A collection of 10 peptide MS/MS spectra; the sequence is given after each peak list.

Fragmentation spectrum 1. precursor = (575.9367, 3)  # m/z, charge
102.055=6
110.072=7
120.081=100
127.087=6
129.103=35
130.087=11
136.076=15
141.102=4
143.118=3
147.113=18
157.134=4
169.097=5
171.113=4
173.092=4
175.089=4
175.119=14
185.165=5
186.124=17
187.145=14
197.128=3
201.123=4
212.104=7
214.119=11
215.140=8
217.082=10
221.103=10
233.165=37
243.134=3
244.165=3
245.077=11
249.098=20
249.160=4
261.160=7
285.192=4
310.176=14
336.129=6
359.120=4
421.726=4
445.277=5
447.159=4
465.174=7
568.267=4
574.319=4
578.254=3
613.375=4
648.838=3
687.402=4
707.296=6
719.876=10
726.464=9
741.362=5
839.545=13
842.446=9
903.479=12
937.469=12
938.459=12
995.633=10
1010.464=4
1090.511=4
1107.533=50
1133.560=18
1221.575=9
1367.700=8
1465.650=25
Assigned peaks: 102.055 (imm E), 120.081 (imm F), 129.103 (y1-H2O), 130.087 (y1-NH3), 136.076 (imm Y), 147.113 (y1), 212.104 (internal NP), 217.082 (internal DE-CO), 233.165 (a2), 245.077 (internal DE), 261.160 (b2), 310.176 (y2), 359.120 (internal DEN), 568.267 (y4), 1090.511 (y9-NH3), 1107.533 (y9), 1221.575 (y10), 1465.650 (y12)
Call: FLDENPNAEKEEYK, secure
Precursor error: -0.6 ppm; Share of listed intensity explained: 52%; Backbone bonds with an ion: 6 of 13; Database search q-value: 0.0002; Measured neutral mass: 1724.788 Da

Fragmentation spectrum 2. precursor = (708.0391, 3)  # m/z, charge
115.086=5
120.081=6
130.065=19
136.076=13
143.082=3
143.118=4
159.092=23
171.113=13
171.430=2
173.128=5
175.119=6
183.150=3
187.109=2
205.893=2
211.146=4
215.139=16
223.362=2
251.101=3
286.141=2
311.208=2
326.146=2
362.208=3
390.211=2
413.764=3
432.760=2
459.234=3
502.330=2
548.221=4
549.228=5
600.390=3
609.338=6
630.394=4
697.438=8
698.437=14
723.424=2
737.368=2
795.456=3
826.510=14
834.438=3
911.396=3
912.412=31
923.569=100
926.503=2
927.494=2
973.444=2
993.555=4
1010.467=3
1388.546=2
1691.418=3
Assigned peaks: 115.086 (a2), 143.082 (b2), 143.118 (internal GL-CO), 159.092 (imm W), 171.113 (internal GL), 175.119 (y1), 215.139 (internal LT), 413.764 (y7(2+)), 502.330 (y4), 630.394 (y5), 826.510 (y7), 912.412 (b10), 923.569 (y8)
Call: AAGPSGDWGLWTPPVQILTR, probable
Precursor error: -2.5 ppm; Share of listed intensity explained: 60%; Backbone bonds with an ion: 7 of 19; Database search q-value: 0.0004; Measured neutral mass: 2121.095 Da

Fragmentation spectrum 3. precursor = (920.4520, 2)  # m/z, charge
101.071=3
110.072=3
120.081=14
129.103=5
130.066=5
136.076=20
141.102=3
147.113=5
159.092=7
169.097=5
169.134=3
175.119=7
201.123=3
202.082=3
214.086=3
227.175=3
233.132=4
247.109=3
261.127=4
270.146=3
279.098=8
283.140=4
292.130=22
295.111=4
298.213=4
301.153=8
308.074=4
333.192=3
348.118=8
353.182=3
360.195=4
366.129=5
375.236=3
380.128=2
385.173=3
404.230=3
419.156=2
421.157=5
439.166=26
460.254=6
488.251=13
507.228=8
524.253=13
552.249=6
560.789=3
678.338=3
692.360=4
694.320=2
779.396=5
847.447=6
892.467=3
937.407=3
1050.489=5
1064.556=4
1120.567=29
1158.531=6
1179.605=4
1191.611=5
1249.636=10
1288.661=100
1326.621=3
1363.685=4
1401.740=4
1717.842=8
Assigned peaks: 120.081 (imm F), 141.102 (internal PA-CO), 169.097 (internal PA), 175.119 (y1), 201.123 (internal VT), 233.132 (internal M[+15.9949]L-CO), 261.127 (internal M[+15.9949]L), 292.130 (b3), 295.111 (internal FM[+15.9949]), 375.236 (y3), 421.157 (b4-H2O), 439.166 (b4), 488.251 (b5-CH4SO), 524.253 (a5), 552.249 (b5), 560.789 (y10(2+)), 678.338 (y6), 779.396 (y7), 892.467 (y8), 1120.567 (y10), 1191.611 (y11), 1288.661 (y12), 1401.740 (y13)
Call: SGFM[+15.9949]LPAPMLTSTDVTR, secure
Precursor error: -0.7 ppm; Share of listed intensity explained: 59%; Backbone bonds with an ion: 10 of 16; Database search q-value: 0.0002; Measured neutral mass: 1838.889 Da

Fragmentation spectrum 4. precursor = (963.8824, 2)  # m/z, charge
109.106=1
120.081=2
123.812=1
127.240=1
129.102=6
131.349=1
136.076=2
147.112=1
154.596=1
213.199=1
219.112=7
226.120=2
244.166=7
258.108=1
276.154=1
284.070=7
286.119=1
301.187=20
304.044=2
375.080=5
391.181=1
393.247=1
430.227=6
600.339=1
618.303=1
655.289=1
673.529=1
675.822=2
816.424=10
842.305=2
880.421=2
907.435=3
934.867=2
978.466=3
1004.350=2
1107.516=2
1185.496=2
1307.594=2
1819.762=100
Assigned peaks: 120.081 (imm F), 129.102 (y1-H2O), 136.076 (imm Y), 147.112 (y1), 219.112 (b2), 276.154 (y2), 391.181 (y3), 655.289 (y5)
Call: FAIC[+57.0215]M[+15.9949]DC[+57.0215]AASETYDEK, probable
Precursor error: +1.1 ppm; Share of listed intensity explained: 10%; Backbone bonds with an ion: 5 of 15; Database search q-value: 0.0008; Measured neutral mass: 1925.750 Da

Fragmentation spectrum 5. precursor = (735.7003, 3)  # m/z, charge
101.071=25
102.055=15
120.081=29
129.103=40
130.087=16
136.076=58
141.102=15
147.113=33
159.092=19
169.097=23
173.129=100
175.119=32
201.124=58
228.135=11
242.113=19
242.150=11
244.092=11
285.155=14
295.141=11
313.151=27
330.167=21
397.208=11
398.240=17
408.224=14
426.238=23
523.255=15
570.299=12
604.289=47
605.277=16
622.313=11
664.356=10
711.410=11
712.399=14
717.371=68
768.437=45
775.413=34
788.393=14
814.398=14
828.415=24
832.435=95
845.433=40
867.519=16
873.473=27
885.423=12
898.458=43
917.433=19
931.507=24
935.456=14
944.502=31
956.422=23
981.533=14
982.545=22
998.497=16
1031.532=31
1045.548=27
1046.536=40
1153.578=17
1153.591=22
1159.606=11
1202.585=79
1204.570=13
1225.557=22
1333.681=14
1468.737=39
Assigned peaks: 101.071 (imm Q), 102.055 (imm E), 129.103 (y1-H2O), 130.087 (y1-NH3), 147.113 (y1), 173.129 (a2), 201.124 (b2), 330.167 (b3), 604.289 (y5), 717.371 (y6), 814.398 (b7), 828.415 (y7-NH3), 845.433 (y7), 885.423 (b8), 944.502 (y8), 1031.532 (y9)
Call: TVELQNEASTTSVQLNDVEK, secure
Precursor error: -0.8 ppm; Share of listed intensity explained: 34%; Backbone bonds with an ion: 10 of 19; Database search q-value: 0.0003; Measured neutral mass: 2204.079 Da

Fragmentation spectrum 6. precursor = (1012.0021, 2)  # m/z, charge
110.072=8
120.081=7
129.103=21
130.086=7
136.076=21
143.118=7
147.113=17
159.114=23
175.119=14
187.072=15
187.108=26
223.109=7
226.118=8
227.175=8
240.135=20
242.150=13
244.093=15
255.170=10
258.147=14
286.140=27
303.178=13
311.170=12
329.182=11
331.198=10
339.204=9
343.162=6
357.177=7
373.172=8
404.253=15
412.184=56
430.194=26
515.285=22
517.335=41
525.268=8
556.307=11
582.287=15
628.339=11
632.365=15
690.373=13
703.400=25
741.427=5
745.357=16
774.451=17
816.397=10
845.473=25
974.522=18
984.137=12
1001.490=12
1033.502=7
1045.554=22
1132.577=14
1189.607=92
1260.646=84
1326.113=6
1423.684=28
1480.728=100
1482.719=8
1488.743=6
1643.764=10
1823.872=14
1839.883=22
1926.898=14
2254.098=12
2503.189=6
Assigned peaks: 129.103 (y1-H2O), 130.086 (y1-NH3), 136.076 (imm Y), 147.113 (y1), 159.114 (a2), 187.072 (internal AD), 187.108 (b2), 240.135 (b3-H2O), 244.093 (internal ADG), 258.147 (b3), 286.140 (internal VAD), 343.162 (internal VADG), 357.177 (internal ADGI), 373.172 (b4), 404.253 (y4), 412.184 (b5-H2O), 430.194 (b5), 517.335 (y5), 525.268 (b6-H2O), 582.287 (b7-H2O), 632.365 (y6), 703.400 (y7), 745.357 (b8-H2O), 816.397 (b9-H2O), 845.473 (y9), 974.522 (y10), 1045.554 (y11), 1132.577 (y12), 1189.607 (y13), 1260.646 (y14), 1480.728 (y16)
Call: SVADGIGYAGSAEAAADLGSIK, secure
Precursor error: -0.5 ppm; Share of listed intensity explained: 68%; Backbone bonds with an ion: 16 of 21; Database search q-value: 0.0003; Measured neutral mass: 2021.990 Da

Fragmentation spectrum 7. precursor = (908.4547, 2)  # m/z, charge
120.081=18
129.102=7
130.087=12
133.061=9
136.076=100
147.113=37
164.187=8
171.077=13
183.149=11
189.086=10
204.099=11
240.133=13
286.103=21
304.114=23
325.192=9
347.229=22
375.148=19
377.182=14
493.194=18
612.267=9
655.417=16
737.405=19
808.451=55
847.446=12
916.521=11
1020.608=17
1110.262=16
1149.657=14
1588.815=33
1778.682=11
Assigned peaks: 129.102 (y1-H2O), 130.087 (y1-NH3), 136.076 (imm Y), 147.113 (y1), 171.077 (b2-H2O), 189.086 (b2), 286.103 (b3-H2O), 304.114 (b3), 347.229 (y3), 375.148 (b4), 493.194 (internal AYEE), 737.405 (y6), 808.451 (y7), 1020.608 (y9), 1149.657 (y10)
Call: STDAYEELVANYISLK, secure
Precursor error: +0.6 ppm; Share of listed intensity explained: 66%; Backbone bonds with an ion: 9 of 15; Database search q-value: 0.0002; Measured neutral mass: 1814.895 Da

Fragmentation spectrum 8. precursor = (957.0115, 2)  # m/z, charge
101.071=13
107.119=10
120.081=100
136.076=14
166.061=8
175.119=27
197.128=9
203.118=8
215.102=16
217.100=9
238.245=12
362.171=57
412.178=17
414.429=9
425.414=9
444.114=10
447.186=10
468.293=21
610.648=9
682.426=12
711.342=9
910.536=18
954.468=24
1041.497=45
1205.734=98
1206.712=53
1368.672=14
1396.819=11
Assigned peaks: 101.071 (imm Q), 120.081 (imm F), 175.119 (y1), 197.128 (internal PV), 215.102 (b2), 362.171 (b3), 468.293 (y4), 682.426 (y6), 910.536 (y8), 1205.734 (y11)
Call: DVFMSQPVVLDITPPVR, probable
Precursor error: -2.3 ppm; Share of listed intensity explained: 57%; Backbone bonds with an ion: 7 of 16; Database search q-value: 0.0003; Measured neutral mass: 1912.008 Da

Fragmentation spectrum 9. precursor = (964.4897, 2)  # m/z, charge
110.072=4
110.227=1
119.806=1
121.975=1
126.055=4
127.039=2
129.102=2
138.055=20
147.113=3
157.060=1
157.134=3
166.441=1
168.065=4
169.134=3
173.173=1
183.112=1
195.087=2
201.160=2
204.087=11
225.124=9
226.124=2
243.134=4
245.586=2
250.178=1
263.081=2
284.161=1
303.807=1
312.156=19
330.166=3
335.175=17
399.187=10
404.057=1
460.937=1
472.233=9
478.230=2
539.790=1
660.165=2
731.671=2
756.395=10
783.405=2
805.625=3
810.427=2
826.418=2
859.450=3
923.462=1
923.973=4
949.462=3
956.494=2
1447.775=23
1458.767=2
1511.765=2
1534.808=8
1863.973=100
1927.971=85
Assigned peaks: 110.072 (imm H), 129.102 (y1-H2O), 147.113 (y1), 225.124 (b2-H2O), 243.134 (b2), 284.161 (internal SPV), 312.156 (b3-H2O), 330.166 (b3), 335.175 (y3), 399.187 (b4-H2O), 472.233 (y4), 756.395 (y13(2+)), 810.427 (y7), 1447.775 (y13-CH4SO), 1534.808 (y14-CH4SO), 1927.971 (precursor)
Call: [+42.0106]-SLSSPVTTM[+15.9949]RPQLHGMK, probable
Precursor error: -0.4 ppm; Share of listed intensity explained: 51%; Backbone bonds with an ion: 7 of 16; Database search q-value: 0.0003; Measured neutral mass: 1926.965 Da

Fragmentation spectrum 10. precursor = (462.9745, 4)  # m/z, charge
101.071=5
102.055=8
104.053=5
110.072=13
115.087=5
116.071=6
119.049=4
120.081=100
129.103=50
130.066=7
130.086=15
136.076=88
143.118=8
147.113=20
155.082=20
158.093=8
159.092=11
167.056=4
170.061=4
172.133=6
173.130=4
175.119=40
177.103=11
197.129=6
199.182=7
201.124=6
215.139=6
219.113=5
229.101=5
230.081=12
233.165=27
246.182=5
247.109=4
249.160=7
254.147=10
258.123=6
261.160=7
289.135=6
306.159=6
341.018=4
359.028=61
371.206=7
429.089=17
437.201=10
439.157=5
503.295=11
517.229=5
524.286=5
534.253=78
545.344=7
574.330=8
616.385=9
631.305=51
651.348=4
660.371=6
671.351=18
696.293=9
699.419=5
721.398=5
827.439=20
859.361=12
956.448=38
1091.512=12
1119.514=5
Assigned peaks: 102.055 (imm E), 104.053 (imm M), 110.072 (imm H), 120.081 (imm F), 136.076 (imm Y), 158.093 (y1-NH3), 175.119 (y1), 197.129 (internal VP), 229.101 (internal PM), 233.165 (a2), 261.160 (b2), 289.135 (y2-NH3), 306.159 (y2), 437.201 (y3), 439.157 (internal HGED), 517.229 (y4-NH3), 534.253 (y4), 631.305 (y5), 956.448 (b8), 1091.512 (a9), 1119.514 (b9)
Call: FLKEHGEDYVPPMMR, secure
Precursor error: -0.5 ppm; Share of listed intensity explained: 53%; Backbone bonds with an ion: 8 of 14; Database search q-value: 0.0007; Measured neutral mass: 1847.869 Da

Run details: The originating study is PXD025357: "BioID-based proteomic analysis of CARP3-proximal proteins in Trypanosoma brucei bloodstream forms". Sample source (organism): Trypanosoma brucei. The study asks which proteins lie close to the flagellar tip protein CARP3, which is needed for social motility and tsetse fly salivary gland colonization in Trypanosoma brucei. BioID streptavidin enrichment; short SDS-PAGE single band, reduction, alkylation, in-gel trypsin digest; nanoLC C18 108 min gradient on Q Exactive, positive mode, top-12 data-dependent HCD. For digestion, trypsin was used. Instrument: Q Exactive. Fragments with a clear isotope pattern were recalculated as singly charged ions.